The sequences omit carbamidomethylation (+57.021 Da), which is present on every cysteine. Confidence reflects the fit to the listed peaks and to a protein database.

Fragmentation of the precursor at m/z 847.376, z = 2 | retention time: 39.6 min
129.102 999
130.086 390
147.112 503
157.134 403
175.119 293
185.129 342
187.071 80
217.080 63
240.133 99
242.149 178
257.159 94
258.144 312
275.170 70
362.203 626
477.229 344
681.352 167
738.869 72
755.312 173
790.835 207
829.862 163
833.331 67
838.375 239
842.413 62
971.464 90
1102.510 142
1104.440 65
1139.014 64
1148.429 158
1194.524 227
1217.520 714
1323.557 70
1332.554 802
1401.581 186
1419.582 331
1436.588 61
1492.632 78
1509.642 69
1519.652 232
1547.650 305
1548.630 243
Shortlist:
#1 LAGEEWREMDDSQK, 0.99
Mods: none
Molecular formula: C70H108N20O27S
Calculated mass: 1692.7413 Da
Share of listed intensity explained: 84%
Backbone bonds with an ion: 12 of 13
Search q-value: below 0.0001
Neutral mass: 1692.737 Da
Order not fixed by the main ion series: W6-R7
Interpreted peaks:
147.112 y1+
275.170 y2+
362.203 y3+
477.229 y4+
1194.524 y9+
1323.557 y10+
1509.642 y12+
755.312 y12++
790.835 y13++
185.129 b2+
242.149 b3+
842.413 b7+
971.464 b8+
1102.510 b9+
1217.520 b10+
1332.554 b11+
1419.582 b12+
1547.650 b13+
129.102 y1-H2O+
130.086 y1-NH3+
257.159 y2-H2O+
258.144 y2-NH3+
1401.581 b12-H2O+
157.134 a2+
1519.652 a13+
838.375 precursor-H2O++
187.071 int. GE

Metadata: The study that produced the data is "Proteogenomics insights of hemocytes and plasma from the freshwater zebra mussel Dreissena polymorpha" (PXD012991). Sample origin: Dreissena polymorpha. Proteins run briefly into SDS-PAGE, excised as a single band, trypsin digested; peptides analysed by LC-MS/MS on a Q Exactive HF. Digestion was done with trypsin.